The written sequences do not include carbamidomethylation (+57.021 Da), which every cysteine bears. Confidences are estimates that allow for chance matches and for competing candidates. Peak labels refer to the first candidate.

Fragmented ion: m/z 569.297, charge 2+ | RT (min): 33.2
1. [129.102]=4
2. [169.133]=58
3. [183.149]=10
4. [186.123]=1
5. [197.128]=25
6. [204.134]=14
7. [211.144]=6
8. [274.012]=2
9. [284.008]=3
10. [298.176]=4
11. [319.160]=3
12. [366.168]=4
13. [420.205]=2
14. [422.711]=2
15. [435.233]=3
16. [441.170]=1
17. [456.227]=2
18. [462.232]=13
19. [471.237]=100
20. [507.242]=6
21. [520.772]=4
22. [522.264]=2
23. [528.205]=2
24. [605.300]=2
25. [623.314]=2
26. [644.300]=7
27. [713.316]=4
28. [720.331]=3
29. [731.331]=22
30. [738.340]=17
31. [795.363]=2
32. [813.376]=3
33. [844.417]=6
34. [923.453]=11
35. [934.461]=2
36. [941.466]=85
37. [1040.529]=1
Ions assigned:
471.237	y9^2
941.466	y9
169.133	a2
197.128	b2
731.331	y7
204.134	y2
462.232	y9-H2O^2
923.453	y9-H2O
183.149	internal PL-CO
644.300	y6
844.417	y8
211.144	internal PL
507.242	y5
520.772	y10^2
366.168	y7^2
298.176	internal PLS
129.102	y1-H2O
713.316	y7-H2O
435.233	internal PLSH
319.160	y3
422.711	y8^2
522.264	internal PLSHS
420.205	y4
623.314	internal PLSHST
934.461	b9
1040.529	y10
186.123	y2-H2O
441.170	internal HSTN(+0.98)
ID: PVPLSHSTN(+0.98)GK
Confidence: 0.99
Other possibilities: nothing close
PTMs: deamidation on N9 | Formula: C49H80N14O17 | Calculated mass: 1136.5826 Da | Share of listed intensity explained: 92% | Bond coverage: 9 of 10 | Taxon: Homo sapiens | Measured neutral mass: 1136.579 Da | Order not shown by the fragments: G10-K11

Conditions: The sample was taken from Homo sapiens. The technique used to fragment the peptides was HCD.